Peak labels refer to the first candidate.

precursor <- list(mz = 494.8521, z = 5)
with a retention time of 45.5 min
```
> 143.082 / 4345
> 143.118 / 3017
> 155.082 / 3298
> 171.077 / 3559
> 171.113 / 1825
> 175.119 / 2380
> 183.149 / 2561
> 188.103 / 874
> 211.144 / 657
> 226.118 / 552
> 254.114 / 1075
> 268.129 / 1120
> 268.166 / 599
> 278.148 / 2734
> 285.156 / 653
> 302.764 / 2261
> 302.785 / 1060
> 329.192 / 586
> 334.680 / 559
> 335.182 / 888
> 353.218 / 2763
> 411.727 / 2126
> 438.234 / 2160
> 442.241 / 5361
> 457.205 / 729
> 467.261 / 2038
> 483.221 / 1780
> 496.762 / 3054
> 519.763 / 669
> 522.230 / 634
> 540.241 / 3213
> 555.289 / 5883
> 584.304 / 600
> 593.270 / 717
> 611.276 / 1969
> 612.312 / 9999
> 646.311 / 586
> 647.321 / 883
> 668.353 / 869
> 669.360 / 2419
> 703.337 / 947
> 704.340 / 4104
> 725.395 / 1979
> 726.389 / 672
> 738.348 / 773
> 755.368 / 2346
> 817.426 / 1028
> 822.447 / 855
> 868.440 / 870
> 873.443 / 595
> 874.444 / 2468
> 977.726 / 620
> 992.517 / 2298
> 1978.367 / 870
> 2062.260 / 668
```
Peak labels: y(1) 175.119, y(3) 329.192, y(4) 442.241, y(5) 555.289, y(5)^2 278.148, y(6) 612.312, y(7) 725.395, y(8) 822.447, y(8)^2 411.727, y(10) 992.517, y(10)^2 496.762, b(2) 155.082, b(3) 268.129, b(6) 483.221, b(7) 540.241, b(8) 611.276, b(7)-H2O 522.230, b(8)-H2O 593.270, internal P(+15.99)G-CO 143.082, internal GL-CO 143.118, internal P(+15.99)G 171.077, internal GL 171.113, internal PI-CO 183.149, internal PI 211.144, internal GPI 268.166, internal GLN 285.156, internal P(+15.99)GPIG 438.234, internal P(+15.99)GSAGA 457.205, internal P(+15.99)GKDGL 584.304
Matches: {"GPP(+15.99)GSAGAP(+15.99)GKDGLNGLP(+15.99)GPIGP(+15.99)P(+15.99)GPR": "70%"}
Neutral mass: 2469.224 Da

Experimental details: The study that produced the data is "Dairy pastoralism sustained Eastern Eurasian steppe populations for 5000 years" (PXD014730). The sample was prepared from Homo sapiens. Sample details: material: dental calculus; extract: demineralized, SP3 protein extraction. Protein digestion was performed with trypsin. Acquisition instrument: Q Exactive.